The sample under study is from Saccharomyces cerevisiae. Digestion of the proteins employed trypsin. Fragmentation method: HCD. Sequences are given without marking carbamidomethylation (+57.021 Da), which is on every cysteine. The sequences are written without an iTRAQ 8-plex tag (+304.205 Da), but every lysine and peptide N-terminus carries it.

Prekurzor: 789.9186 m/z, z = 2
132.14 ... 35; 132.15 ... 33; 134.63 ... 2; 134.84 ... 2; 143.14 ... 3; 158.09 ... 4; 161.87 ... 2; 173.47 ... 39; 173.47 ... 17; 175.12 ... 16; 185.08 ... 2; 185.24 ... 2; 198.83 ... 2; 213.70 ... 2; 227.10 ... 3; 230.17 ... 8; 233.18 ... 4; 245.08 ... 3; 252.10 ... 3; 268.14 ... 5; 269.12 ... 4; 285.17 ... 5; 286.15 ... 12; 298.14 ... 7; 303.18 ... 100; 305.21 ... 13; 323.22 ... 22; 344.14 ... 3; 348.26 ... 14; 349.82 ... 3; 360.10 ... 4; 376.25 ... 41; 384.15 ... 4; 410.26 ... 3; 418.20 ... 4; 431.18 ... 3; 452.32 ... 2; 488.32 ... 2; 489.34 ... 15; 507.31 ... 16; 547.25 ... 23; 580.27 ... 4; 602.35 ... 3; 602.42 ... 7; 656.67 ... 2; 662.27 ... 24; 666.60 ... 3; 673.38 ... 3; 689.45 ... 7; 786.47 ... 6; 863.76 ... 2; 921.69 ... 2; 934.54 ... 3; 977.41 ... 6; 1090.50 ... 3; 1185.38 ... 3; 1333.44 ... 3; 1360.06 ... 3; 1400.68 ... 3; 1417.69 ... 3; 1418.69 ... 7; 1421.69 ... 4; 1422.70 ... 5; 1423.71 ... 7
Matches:
1. AILSLDDEDQR (prob. 99%)
Mass error: +1.4 ppm | Share of listed intensity explained: 51% | Bond coverage: 9 of 10 | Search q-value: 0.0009 | Protein: eIF-2-alpha kinase activator GCN1 (GCN1, P33892) | Protein positions: 2147-2157 | Protein's organism: Saccharomyces cerevisiae | Cleavage: one end was not made by the enzyme
Peaks accounted for:
158.09,y1-NH3
175.12,y1
245.08,internal DE
285.17,y2-H2O
286.15,y2-NH3
303.18,y2
305.21,whole tag
344.14,internal LDD
348.26,a1
360.10,internal DDE
376.25,b1
418.20,y3
431.18,internal SLDD
489.34,b2
547.25,y4
602.42,b3
662.27,y5
689.45,b4
977.41,y8
1090.50,y9